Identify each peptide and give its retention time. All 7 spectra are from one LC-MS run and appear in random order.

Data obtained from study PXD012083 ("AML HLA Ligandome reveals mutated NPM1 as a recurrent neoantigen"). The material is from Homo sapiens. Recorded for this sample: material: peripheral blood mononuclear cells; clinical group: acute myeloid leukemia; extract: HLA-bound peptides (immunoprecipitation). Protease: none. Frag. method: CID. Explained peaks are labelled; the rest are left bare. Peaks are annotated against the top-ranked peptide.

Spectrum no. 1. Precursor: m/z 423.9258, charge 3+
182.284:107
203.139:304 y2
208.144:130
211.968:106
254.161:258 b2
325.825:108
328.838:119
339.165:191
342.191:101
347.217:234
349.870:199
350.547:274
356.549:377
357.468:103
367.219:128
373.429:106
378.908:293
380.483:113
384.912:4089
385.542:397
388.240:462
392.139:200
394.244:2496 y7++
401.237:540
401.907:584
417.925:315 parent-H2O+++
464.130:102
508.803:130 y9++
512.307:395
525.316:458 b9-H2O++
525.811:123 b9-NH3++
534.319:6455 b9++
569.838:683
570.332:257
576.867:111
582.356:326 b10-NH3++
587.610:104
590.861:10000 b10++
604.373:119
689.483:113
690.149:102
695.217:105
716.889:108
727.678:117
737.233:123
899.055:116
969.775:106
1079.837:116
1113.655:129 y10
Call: RPKTVRDTLLA - secure
RT: 50.3 min

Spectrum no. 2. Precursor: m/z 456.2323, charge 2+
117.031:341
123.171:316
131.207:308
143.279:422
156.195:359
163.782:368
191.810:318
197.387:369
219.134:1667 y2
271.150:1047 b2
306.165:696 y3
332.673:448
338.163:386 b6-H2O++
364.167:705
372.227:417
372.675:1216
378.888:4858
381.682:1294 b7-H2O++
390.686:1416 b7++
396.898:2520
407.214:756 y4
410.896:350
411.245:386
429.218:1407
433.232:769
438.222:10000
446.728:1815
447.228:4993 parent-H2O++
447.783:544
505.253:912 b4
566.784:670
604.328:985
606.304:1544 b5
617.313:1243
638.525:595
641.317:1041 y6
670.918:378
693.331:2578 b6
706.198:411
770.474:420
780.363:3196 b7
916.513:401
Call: NRFSTSSL - secure
RT: 64.6 min

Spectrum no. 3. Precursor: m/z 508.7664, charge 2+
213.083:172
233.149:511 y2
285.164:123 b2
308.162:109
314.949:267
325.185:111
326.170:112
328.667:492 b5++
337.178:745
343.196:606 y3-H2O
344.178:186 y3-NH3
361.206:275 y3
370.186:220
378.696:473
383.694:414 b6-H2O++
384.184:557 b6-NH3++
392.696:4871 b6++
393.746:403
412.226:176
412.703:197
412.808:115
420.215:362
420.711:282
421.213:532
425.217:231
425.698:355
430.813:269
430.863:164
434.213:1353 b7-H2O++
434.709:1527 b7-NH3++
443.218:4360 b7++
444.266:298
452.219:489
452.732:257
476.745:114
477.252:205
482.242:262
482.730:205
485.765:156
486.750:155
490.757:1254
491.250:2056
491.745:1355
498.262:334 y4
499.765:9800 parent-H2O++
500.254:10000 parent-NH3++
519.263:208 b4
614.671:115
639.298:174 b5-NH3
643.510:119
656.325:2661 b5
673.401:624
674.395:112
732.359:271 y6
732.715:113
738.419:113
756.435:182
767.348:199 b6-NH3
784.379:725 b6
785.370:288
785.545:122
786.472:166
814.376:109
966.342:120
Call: QRFSHQTL - secure
RT: 38.3 min

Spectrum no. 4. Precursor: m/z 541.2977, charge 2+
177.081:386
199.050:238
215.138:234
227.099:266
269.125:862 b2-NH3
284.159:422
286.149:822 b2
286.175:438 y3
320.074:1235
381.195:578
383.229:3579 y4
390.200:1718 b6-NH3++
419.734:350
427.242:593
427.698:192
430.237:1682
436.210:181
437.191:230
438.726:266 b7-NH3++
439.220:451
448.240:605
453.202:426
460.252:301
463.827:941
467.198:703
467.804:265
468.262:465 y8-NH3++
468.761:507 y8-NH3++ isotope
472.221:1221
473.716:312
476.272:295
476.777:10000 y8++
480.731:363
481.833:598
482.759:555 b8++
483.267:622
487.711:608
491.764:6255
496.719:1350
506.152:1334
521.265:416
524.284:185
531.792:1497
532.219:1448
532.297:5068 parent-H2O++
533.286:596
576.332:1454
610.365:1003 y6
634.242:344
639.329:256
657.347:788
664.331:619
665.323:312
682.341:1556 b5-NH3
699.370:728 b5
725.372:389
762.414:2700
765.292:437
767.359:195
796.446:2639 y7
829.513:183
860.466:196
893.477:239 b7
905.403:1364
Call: ERWARPPAV - secure
RT: 63.4 min

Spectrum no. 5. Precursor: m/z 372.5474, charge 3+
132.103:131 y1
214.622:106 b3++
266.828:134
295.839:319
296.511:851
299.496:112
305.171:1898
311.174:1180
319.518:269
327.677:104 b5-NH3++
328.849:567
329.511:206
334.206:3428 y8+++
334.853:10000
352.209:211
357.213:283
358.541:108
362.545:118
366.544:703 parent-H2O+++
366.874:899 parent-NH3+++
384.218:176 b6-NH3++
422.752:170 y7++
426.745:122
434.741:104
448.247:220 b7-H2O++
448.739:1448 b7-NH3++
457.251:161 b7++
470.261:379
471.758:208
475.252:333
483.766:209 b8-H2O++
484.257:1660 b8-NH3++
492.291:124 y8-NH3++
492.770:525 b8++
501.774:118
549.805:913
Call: DRRSRIEAL - secure
RT: 42.6 min

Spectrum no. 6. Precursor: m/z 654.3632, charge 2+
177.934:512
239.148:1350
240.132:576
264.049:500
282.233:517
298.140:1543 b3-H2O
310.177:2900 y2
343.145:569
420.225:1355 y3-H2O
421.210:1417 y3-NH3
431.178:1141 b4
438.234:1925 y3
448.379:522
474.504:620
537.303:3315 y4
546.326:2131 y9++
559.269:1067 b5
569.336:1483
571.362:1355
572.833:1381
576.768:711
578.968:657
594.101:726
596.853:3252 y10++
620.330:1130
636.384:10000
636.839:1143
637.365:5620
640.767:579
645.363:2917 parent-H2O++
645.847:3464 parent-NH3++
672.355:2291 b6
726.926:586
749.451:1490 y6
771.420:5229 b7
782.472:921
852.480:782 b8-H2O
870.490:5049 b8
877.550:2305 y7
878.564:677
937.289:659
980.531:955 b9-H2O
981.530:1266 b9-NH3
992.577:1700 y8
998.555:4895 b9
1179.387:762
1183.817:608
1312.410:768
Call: DTVDKIVVQKY - secure
RT: 73.7 min

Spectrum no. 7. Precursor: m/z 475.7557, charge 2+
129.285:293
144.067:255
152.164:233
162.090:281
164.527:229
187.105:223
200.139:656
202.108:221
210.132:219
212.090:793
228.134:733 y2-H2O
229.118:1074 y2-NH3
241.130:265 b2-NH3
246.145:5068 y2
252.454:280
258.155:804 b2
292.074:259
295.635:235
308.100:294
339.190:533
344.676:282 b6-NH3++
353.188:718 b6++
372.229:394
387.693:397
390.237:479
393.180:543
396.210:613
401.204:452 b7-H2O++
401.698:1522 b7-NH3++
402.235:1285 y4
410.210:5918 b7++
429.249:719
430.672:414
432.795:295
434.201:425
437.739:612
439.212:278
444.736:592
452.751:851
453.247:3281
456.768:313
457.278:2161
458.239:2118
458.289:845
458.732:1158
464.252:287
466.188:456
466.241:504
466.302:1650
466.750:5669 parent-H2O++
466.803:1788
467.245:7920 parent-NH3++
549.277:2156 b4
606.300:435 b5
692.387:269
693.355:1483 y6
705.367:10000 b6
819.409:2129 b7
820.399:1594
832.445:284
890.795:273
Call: TRYQGVNL - secure
RT: 68.6 min